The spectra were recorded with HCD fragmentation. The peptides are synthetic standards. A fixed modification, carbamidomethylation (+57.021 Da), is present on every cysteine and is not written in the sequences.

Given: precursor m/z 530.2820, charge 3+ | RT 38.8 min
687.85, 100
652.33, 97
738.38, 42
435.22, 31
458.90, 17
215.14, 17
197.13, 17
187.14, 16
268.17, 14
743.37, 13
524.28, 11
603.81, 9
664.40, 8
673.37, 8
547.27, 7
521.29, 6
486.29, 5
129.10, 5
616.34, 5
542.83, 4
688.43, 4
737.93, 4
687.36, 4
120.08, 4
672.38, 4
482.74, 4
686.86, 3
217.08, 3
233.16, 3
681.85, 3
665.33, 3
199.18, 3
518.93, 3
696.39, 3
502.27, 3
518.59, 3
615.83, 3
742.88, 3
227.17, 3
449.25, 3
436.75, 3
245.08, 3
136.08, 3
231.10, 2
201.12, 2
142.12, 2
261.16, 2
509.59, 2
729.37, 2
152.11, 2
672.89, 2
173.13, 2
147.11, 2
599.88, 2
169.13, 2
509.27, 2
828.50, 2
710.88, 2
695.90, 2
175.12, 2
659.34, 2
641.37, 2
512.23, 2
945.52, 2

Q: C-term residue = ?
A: Arginine, i.e. R.

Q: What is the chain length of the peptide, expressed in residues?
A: 14 amino acid residues.

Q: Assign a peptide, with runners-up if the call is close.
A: LTAPLEIGMRMNSR
How sure: almost certain
Alternatives: nothing close

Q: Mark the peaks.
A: 175.12 -> y1 | 187.14 -> a2 | 197.13 -> b2-H2O | 215.14 -> b2 | 268.17 -> b3-H2O | 435.22 -> y11³⁺ | 458.90 -> y12³⁺ | 482.74 -> y8²⁺ | 524.28 -> precursor-H2O³⁺ | 547.27 -> y9²⁺ | 603.81 -> y10²⁺ | 652.33 -> y11²⁺ | 687.85 -> y12²⁺ | 729.37 -> y13-H2O²⁺ | 738.38 -> y13²⁺